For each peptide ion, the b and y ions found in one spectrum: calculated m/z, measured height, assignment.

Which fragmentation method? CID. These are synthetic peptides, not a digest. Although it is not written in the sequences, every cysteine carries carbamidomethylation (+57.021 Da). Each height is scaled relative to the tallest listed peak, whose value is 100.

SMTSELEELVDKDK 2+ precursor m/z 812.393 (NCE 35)
mz:262.140 ab:9 "y2"
mz:320.127 ab:6 "b3"
mz:390.235 ab:30 "y3"
mz:407.159 ab:2 "b4"
mz:488.253 ab:2 "y8^2"
mz:505.262 ab:26 "y4"
mz:536.202 ab:2 "b5"
mz:604.330 ab:24 "y5"
mz:609.317 ab:5 "y10^2"
mz:649.286 ab:7 "b6"
mz:652.833 ab:28 "y11^2"
mz:681.826 ab:26 "b12^2"
mz:703.357 ab:100 "y12^2"
mz:717.414 ab:31 "y6"
mz:739.340 ab:6 "b13^2"
mz:768.877 ab:24 "y13^2"
mz:778.329 ab:7 "b7"
mz:846.457 ab:42 "y7"
mz:907.371 ab:12 "b8"
mz:975.499 ab:53 "y8"
mz:1020.455 ab:16 "b9"
mz:1088.583 ab:49 "y9"
mz:1119.524 ab:15 "b10"
mz:1217.626 ab:15 "y10"
mz:1234.551 ab:14 "b11"
mz:1304.658 ab:23 "y11"
mz:1362.646 ab:3 "b12"
mz:1405.706 ab:17 "y12"
mz:1477.673 ab:21 "b13"

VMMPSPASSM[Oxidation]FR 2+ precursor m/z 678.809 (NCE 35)
mz:231.116 ab:11 "b2"
mz:362.157 ab:9 "b3"
mz:406.192 ab:10 "y7^2"
mz:449.708 ab:3 "y8^2"
mz:469.223 ab:1 "y3"
mz:498.234 ab:79 "y9^2"
mz:546.241 ab:8 "b5"
mz:556.255 ab:4 "y4"
mz:563.755 ab:100 "y10^2"
mz:629.275 ab:5 "y11^2"
mz:643.294 ab:7 "b6"
mz:714.331 ab:3 "b7"
mz:801.363 ab:2 "b8"
mz:811.377 ab:25 "y7"
mz:888.395 ab:1 "b9"
mz:898.409 ab:4 "y8"
mz:995.461 ab:84 "y9"
mz:1126.502 ab:10 "y10"

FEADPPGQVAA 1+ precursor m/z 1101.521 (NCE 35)
mz:542.293 ab:4 "y6"
mz:639.346 ab:100 "y7"
mz:714.309 ab:2 "b7"
mz:754.373 ab:8 "y8"
mz:825.410 ab:6 "y9"
mz:842.368 ab:21 "b8"
mz:941.436 ab:60 "b9"
mz:1012.473 ab:34 "b10"

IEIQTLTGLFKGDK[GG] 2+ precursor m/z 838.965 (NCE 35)
mz:243.134 ab:4 "b2"
mz:261.156 ab:10 "y1"
mz:356.218 ab:5 "b3"
mz:376.183 ab:5 "y2"
mz:433.204 ab:18 "y3"
mz:439.740 ab:10 "y7^2"
mz:484.277 ab:4 "b4"
mz:561.299 ab:30 "y4"
mz:585.324 ab:9 "b5"
mz:597.330 ab:3 "y10^2"
mz:651.377 ab:3 "b12^2"
mz:661.359 ab:7 "y11^2"
mz:698.408 ab:10 "b6"
mz:708.367 ab:68 "y5"
mz:717.901 ab:44 "y12^2"
mz:782.422 ab:24 "y13^2"
mz:799.456 ab:7 "b7"
mz:821.452 ab:35 "y6"
mz:856.477 ab:6 "b8"
mz:878.473 ab:76 "y7"
mz:969.562 ab:10 "b9"
mz:979.521 ab:100 "y8"
mz:1092.605 ab:31 "y9"
mz:1116.630 ab:9 "b10"
mz:1193.652 ab:37 "y10"
mz:1244.725 ab:3 "b11"
mz:1301.746 ab:4 "b12"
mz:1321.711 ab:9 "y11"
mz:1416.773 ab:24 "b13"
mz:1434.795 ab:6 "y12"